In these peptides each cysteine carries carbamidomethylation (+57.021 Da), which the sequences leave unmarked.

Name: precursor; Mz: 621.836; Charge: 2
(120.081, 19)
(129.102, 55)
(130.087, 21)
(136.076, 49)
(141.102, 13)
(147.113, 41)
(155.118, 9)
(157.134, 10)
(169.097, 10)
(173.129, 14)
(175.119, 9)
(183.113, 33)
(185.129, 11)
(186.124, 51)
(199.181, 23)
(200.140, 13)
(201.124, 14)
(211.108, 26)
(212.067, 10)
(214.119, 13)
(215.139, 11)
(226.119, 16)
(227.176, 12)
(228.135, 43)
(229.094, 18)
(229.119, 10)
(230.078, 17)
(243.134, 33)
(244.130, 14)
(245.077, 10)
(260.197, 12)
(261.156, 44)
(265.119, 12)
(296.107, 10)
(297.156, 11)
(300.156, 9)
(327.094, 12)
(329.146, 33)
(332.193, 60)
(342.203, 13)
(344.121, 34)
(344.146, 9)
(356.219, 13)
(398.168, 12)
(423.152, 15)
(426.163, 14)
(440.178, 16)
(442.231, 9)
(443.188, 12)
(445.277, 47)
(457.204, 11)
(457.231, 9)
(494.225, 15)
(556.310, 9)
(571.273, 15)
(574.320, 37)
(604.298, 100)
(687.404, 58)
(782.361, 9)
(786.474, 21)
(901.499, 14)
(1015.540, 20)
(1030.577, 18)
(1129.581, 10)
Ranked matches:
1. INNDVLEIANK, probability 99%
Modifications: none
Theoretical neutral mass: 1241.6616 Da
Explained intensity: 50%
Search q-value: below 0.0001
Taxon: Fusobacterium nucleatum
Peak assignments:
y1-H2O 129.102
y1-NH3 130.087
y1 147.113
a2 200.140
b2-NH3 211.108
b2 228.135
y2-NH3 244.130
y2 261.156
internal NDV 329.146
y3 332.193
internal VLE 342.203
internal NND 344.121
internal LEI 356.219
b4-NH3 440.178
internal NDVL 442.231
internal NNDV 443.188
y4 445.277
b4 457.204
internal DVLE 457.231
y5-H2O 556.310
y5 574.320
y6 687.404
y7 786.474
y8 901.499
y9 1015.540
y10 1129.581

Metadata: Sample origin: Fusobacterium nucleatum subsp. nucleatum ATCC 23726. Sample details: strain: ATCC 23726; material: cells; genome: NZ_CP028109.1. The protease here was trypsin. The measurements used Orbitrap Fusion as the mass spectrometer and HCD for fragmentation.